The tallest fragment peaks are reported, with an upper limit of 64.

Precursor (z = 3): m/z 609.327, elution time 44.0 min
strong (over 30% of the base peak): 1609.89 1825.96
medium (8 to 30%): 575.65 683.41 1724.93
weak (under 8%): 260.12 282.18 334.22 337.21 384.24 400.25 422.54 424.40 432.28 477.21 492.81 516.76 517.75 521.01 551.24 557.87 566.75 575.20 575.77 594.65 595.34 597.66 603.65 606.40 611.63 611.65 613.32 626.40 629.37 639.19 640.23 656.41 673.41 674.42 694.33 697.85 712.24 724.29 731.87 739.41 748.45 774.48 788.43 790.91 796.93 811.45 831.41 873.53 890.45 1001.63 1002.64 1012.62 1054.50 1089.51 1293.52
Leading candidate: TDDENHIKVTQIVSVK
P(correct): 0.99
Not ruled out: -
Mods: none | Formula: C78H132N22O28 | Bond coverage: 11 of 15 | Protein: DUF3221 domain-containing protein (SAMN05444388_11147, A0A1M5TA85) | Position in protein: 90-105 | Protein's organism: Flavobacterium johnsoniae | Observed mass: 1824.959 Da
Peaks accounted for: y4+ = 432.28; y6+ = 673.41; y6++ = 337.21; y7+ = 774.48; y8+ = 873.53; y9+ = 1001.63; y10++ = 557.87; y11++ = 626.40; y12++ = 683.41; y14+ = 1609.89; y15+ = 1724.93; b5+ = 575.20; b6+ = 712.24; b8++ = 477.21; b12++ = 697.85; b14++ = 790.91; y6-NH3+ = 656.41; y9-NH3++ = 492.81; y13-NH3++ = 739.41; y14-NH3++ = 796.93; b9-H2O++ = 517.75; b15-H2O++ = 831.41; parent-NH3+++ = 603.65; parent+ = 1825.96; y9+ M+1 = 1002.64

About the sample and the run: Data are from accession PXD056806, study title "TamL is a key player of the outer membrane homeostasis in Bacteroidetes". Organism(s): Flavobacterium johnsoniae. The sample: medium: CYE medium. The peptides come from proteins digested with trypsin. The instrument used was timsTOF Pro.